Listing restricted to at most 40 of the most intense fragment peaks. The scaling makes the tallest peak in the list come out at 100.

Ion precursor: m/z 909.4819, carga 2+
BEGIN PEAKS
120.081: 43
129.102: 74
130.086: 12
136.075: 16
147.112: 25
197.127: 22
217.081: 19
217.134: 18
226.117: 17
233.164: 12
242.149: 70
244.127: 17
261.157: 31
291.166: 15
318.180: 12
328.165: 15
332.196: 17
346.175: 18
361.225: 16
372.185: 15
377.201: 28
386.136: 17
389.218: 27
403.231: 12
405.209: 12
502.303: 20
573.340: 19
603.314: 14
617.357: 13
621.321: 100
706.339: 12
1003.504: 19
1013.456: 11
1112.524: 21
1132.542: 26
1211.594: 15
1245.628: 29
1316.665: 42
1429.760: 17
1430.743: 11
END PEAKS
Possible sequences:
#1 AAVFLALEEQEKVENK, probability 99%
Molecular formula: C81H132N20O27 | Theoretical neutral mass: 1816.9571 Da | Error: -4.3 ppm | Share of listed intensity explained: 57% | Bond coverage: 9 of 15 | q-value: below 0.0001
Peak labels: {"imm. F": 120.081, "y1-H2O": 129.102, "y1-NH3": 130.086, "y1": 147.112, "b3": 242.149, "y2-NH3": 244.127, "y2": 261.157, "internal-AVF": 318.180, "internal-FLA": 332.196, "a4": 361.225, "y3-H2O": 372.185, "b4": 389.218, "b5": 502.303, "b6": 573.340, "y5": 617.357, "y8": 1003.504, "y9": 1132.542, "y10": 1245.628, "y11": 1316.665, "y12": 1429.760}

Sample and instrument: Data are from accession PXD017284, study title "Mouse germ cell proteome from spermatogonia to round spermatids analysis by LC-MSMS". The material is from Mus musculus. Conditions of this sample: material: male germ cells; fraction: fraction 1. Cleavage enzyme: trypsin. MS2 spectra: HCD, acquired on Q Exactive HF.